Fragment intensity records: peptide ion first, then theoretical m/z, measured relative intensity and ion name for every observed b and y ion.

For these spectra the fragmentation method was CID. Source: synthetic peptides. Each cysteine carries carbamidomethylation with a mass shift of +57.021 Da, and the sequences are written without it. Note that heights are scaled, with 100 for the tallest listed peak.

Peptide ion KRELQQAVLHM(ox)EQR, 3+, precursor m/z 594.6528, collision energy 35
303.178 58 y2
358.661 33 y5^2+
414.246 8 b3
415.203 25 y6^2+
427.746 33 b7^2+
432.220 33 y3
464.737 17 y7^2+
477.280 42 b8^2+
500.256 8 y8^2+
527.330 8 b4
533.822 50 b9^2+
564.285 8 y9^2+
579.255 67 y4
602.352 33 b10^2+
655.389 17 b5
675.869 17 b11^2+
716.314 83 y5
740.390 100 b12^2+
749.378 17 y12^2+
783.447 17 b6
804.420 25 b13^2+
827.428 42 y13^2+
829.398 58 y6
854.484 17 b7
928.467 17 y7
953.553 25 b8
1066.637 25 b9

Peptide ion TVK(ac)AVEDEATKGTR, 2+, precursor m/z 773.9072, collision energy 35
276.167 2 y2
333.188 13 y3
371.229 13 b3
381.709 1 y7^2+
442.266 11 b4
461.283 8 y4
541.334 3 b5
553.278 4 y10^2+
562.331 9 y5
588.796 4 y11^2+
633.368 12 y6
670.377 4 b6
673.849 100 y12^2+
686.851 2 b13^2+
723.383 4 y13^2+
762.410 29 y7
785.404 3 b7
877.437 30 y8
914.447 2 b8
985.484 4 b9
1006.480 47 y9
1086.531 3 b10
1105.548 36 y10
1176.585 39 y11
1214.626 2 b11
1346.691 6 y12
1372.695 3 b13

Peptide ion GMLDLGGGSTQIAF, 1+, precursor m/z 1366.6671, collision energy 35
644.307 1 b7
701.329 4 b8
723.367 2 y7
780.389 5 y8
788.361 5 b9
837.410 8 y9
889.408 9 b10
950.494 7 y10
1017.467 29 b11
1065.521 8 y11
1130.551 100 b12
1178.605 8 y12
1201.588 85 b13
1309.646 2 y13

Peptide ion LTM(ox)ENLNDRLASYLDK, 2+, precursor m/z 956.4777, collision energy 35
375.224 15 y3
491.217 4 b4
538.287 12 y4
540.788 4 y9^2+
552.261 3 b9^2+
605.260 5 b5
608.803 3 b10^2+
625.319 31 y5
644.322 3 b11^2+
687.838 3 b12^2+
696.356 18 y6
711.373 22 y12^2+
718.344 7 b6
769.369 6 b13^2+
775.894 6 y13^2+
809.440 11 y7
825.911 4 b14^2+
832.387 2 b7
849.412 11 y14^2+
883.425 34 b15^2+
899.936 11 y15^2+
947.414 100 b8
965.541 47 y8
1080.568 5 y9
1103.515 11 b9
1194.611 17 y10
1216.599 13 b10
1287.636 42 b11
1307.695 15 y11
1374.668 18 b12
1421.738 15 y12
1537.732 18 b13
1550.781 5 y13
1650.816 26 b14
1765.843 16 b15

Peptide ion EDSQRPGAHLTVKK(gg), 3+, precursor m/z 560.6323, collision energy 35
245.077 6 b2
261.156 20 y1
295.187 1 y4^2+
351.729 4 y5^2+
385.675 1 b7^2+
389.251 13 y2
420.259 25 y6^2+
421.194 7 b8^2+
455.777 4 y7^2+
460.167 9 b4
484.288 3 y8^2+
488.319 23 y3
489.723 80 b9^2+
532.814 74 y9^2+
546.265 71 b10^2+
589.367 100 y4
596.789 20 b11^2+
610.865 17 y10^2+
616.269 10 b5
646.323 7 b12^2+
674.894 7 y11^2+
702.451 77 y5
710.371 16 b13^2+
713.321 3 b6
718.410 59 y12^2+
770.343 3 b7
775.924 14 y13^2+
839.510 1 y6
841.380 13 b8
978.439 4 b9

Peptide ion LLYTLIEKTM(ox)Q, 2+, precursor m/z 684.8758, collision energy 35
227.175 4 b2
294.112 8 y2
390.239 5 b3
395.159 9 y3
491.286 14 b4
523.254 35 y4
538.324 1 b9^2+
571.792 32 y9^2+
604.370 44 b5
611.841 14 b10^2+
628.334 1 y10^2+
652.297 81 y5
717.455 28 b6
765.381 100 y6
846.497 20 b7
878.465 21 y7
974.592 8 b8
979.513 20 y8
1075.640 12 b9
1142.576 11 y9
1222.675 27 b10

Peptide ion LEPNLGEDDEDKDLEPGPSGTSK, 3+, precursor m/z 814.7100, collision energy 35
365.690 5 y8^2+
567.314 3 b5
730.373 31 y8
735.815 15 b13^2+
792.357 5 b14^2+
856.878 18 b15^2+
859.416 5 y9
938.408 13 y18^2+
994.950 3 y19^2+
1100.498 100 y21^2+

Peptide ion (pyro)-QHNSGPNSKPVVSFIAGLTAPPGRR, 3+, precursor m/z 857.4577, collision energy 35
249.098 3 b2
291.677 1 y5^2+
327.196 2 y6^2+
331.220 1 y2
359.649 3 b7^2+
363.141 10 b3
377.720 2 y7^2+
388.242 2 y3
403.165 2 b8^2+
434.262 2 y8^2+
450.173 8 b4
462.772 3 y9^2+
467.212 3 b9^2+
485.294 3 y4
498.291 3 y10^2+
507.195 6 b5
515.739 2 b10^2+
554.833 4 y11^2+
565.273 9 b11^2+
582.347 13 y5
604.247 3 b6
614.807 5 b12^2+
628.367 4 y12^2+
653.384 7 y6
658.323 5 b13^2+
671.883 10 y13^2+
718.290 12 b7
721.417 10 y14^2+
731.857 5 b14^2+
754.432 7 y7
770.952 13 y15^2+
788.399 9 b15^2+
805.322 10 b8
819.478 100 y16^2+
823.918 10 b16^2+
867.516 3 y8
883.525 19 y17^2+
908.971 4 b18^2+
924.537 6 y9
927.041 31 y18^2+
933.417 8 b9
959.495 3 b19^2+
984.063 8 y19^2+
995.013 6 b20^2+
995.574 6 y10
1030.470 8 b10
1032.589 42 y20^2+
1043.539 7 b21^2+
1061.100 66 y21^2+
1092.066 5 b22^2+
1104.616 42 y22^2+
1108.659 4 y11
1120.577 3 b23^2+
1129.538 4 b11
1161.637 12 y23^2+
1198.627 10 b24^2+
1228.607 11 b12
1230.167 2 y24^2+
1255.727 2 y12
1315.639 2 b13
1342.759 3 y13
1540.896 2 y15